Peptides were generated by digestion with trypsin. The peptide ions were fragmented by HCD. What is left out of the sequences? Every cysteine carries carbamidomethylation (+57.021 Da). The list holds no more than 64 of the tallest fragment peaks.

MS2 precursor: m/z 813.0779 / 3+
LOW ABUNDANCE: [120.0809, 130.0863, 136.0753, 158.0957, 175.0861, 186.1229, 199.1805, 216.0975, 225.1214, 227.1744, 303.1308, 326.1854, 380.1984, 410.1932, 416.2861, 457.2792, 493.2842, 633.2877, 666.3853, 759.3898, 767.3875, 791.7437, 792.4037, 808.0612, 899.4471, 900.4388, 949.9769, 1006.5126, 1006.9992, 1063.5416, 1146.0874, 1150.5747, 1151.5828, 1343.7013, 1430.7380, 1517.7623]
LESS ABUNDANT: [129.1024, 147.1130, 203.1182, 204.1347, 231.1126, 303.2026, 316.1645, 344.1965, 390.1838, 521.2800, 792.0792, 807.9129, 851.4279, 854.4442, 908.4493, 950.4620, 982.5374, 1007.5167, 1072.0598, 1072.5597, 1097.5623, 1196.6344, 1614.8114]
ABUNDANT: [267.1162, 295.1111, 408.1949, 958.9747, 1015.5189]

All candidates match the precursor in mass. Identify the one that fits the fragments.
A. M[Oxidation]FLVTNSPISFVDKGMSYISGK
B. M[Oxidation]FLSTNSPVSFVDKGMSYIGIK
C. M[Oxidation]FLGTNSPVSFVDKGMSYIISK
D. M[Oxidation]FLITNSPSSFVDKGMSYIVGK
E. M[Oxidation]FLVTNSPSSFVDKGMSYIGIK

D (M[Oxidation]FLITNSPSSFVDKGMSYIVGK). Ion types: b and y; matched: 6 for A, 5 for B, 5 for C, 23 for D and 5 for E.

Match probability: 99%
Annotation:
147.1130 y1
204.1347 y2
303.2026 y3
416.2861 y4
666.3853 y6
854.4442 y8
982.5374 y9
1097.5623 y10
1196.6344 y11
1343.7013 y12
1430.7380 y13
1517.7623 y14
759.3898 y14++
1614.8114 y15
807.9129 y15++
851.4279 y16++
908.4493 y17++
958.9747 y18++
1015.5189 y19++
1072.0598 y20++
295.1111 b2
408.1949 b3
521.2800 b4
129.1024 y1-H2O
130.0863 y1-NH3
186.1229 y2-H2O
899.4471 y17-H2O++
949.9769 y18-H2O++
950.4620 y18-NH3++
1006.5126 y19-H2O++
1006.9992 y19-NH3++
1063.5416 y20-NH3++
231.1126 b2-CH4SO
344.1965 b3-CH4SO
390.1838 b3-H2O
457.2792 b4-CH4SO
267.1162 a2
380.1984 a3
493.2842 a4
791.7437 parent-CH4SO+++
199.1805 internal-LI-CO
216.0975 internal-TN
227.1744 internal-LI
303.1308 internal-TNS
633.2877 internal-PSSFVD
120.0809 immonium F
136.0753 immonium Y
792.0792 parent-CH4SO+++ 13C
1072.5597 y20++ 13C